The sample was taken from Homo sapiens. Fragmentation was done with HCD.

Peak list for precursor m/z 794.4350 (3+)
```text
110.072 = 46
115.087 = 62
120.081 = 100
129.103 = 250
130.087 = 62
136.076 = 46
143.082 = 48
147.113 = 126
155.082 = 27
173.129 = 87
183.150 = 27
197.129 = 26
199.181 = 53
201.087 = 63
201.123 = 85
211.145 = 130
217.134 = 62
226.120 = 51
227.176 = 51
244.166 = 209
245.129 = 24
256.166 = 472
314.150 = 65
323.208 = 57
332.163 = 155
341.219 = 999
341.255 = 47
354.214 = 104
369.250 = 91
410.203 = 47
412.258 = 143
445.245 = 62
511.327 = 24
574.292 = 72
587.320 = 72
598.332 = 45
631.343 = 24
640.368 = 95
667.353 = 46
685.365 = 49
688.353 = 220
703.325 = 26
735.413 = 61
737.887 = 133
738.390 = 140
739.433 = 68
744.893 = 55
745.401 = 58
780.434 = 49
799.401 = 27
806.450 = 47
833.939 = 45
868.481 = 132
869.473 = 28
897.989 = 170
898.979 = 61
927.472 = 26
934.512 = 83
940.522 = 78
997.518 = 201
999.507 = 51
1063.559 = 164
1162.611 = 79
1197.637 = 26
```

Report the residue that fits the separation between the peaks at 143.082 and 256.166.
The difference is 113.084, which corresponds to leucine or isoleucine (L/I), residue mass 113.084.

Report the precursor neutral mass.
Take the m/z, subtract 1.00728, multiply what remains by 3, and you get 2380.283 Da.

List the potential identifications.
(+43.01)-VLWELKKPFSIEEVEVAPPK (confidence 90%)

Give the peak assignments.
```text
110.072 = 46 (n/a)
115.087 = 62 (a1)
120.081 = 100 (Imm-F)
129.103 = 250 (y1-H2O)
130.087 = 62 (y1-NH3)
136.076 = 46 (n/a)
143.082 = 48 (b1)
147.113 = 126 (y1)
155.082 = 27 (n/a)
173.129 = 87 (int. SI-CO)
183.150 = 27 (n/a)
197.129 = 26 (n/a)
199.181 = 53 (n/a)
201.087 = 63 (n/a)
201.123 = 85 (int. SI)
211.145 = 130 (n/a)
217.134 = 62 (int. PF-CO)
226.120 = 51 (n/a)
227.176 = 51 (n/a)
244.166 = 209 (y2)
245.129 = 24 (int. PF)
256.166 = 472 (b2)
314.150 = 65 (int. PFS-H2O)
323.208 = 57 (y3-H2O)
332.163 = 155 (int. PFS)
341.219 = 999 (y3)
341.255 = 47 (n/a)
354.214 = 104 (n/a)
369.250 = 91 (n/a)
410.203 = 47 (n/a)
412.258 = 143 (y4)
445.245 = 62 (int. PFSI)
511.327 = 24 (y5)
574.292 = 72 (int. PFSIE)
587.320 = 72 (n/a)
598.332 = 45 (n/a)
631.343 = 24 (n/a)
640.368 = 95 (y6)
667.353 = 46 (n/a)
685.365 = 49 (n/a)
688.353 = 220 (n/a)
703.325 = 26 (n/a)
735.413 = 61 (n/a)
737.887 = 133 (n/a)
738.390 = 140 (n/a)
739.433 = 68 (y7)
744.893 = 55 (n/a)
745.401 = 58 (n/a)
780.434 = 49 (n/a)
799.401 = 27 (n/a)
806.450 = 47 (n/a)
833.939 = 45 (n/a)
868.481 = 132 (y8)
869.473 = 28 (n/a)
897.989 = 170 (n/a)
898.979 = 61 (n/a)
927.472 = 26 (n/a)
934.512 = 83 (n/a)
940.522 = 78 (n/a)
997.518 = 201 (y9)
999.507 = 51 (n/a)
1063.559 = 164 (n/a)
1162.611 = 79 (n/a)
1197.637 = 26 (y11)
```